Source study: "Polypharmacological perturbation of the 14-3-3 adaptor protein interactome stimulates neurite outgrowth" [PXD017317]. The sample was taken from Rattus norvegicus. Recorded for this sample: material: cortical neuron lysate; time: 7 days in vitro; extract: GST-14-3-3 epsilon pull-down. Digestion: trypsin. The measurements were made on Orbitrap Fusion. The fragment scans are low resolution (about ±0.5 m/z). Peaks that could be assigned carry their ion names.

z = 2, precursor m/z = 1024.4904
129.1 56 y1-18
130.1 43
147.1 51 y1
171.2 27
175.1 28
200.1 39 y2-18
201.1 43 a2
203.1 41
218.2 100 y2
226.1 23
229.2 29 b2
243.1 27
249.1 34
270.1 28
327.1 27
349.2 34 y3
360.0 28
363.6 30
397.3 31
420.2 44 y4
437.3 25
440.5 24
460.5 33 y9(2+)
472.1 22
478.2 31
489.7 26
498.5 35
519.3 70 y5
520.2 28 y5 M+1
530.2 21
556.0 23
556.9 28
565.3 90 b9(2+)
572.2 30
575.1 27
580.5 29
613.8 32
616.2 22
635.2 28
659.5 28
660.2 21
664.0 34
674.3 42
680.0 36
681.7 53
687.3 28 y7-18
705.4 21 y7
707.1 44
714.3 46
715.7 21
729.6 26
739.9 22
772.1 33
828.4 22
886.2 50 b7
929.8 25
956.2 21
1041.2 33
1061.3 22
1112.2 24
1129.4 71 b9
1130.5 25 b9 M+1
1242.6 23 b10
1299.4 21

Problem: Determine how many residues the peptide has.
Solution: 18 residues.

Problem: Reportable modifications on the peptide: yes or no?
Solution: The answer is no.

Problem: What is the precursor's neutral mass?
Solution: 2046.966 Da, obtained as 2 × (m/z − 1.00728).

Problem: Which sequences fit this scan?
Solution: VENQHDYQDITSVVAMAK (prob. 0.99)

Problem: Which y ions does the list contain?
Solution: y1, y2, y3, y4, y5, y7 and y9.

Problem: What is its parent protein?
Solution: Synapsin-3 (Syn3, O70441), residues 260 to 277.

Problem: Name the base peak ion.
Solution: The peak at m/z 218.2 comes from y2, that is, the last 2 residues (AK), charge 1+.

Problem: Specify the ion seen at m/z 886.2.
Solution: m/z 886.2 = b7; the first 7 residues (VENQHDY), charge 1+.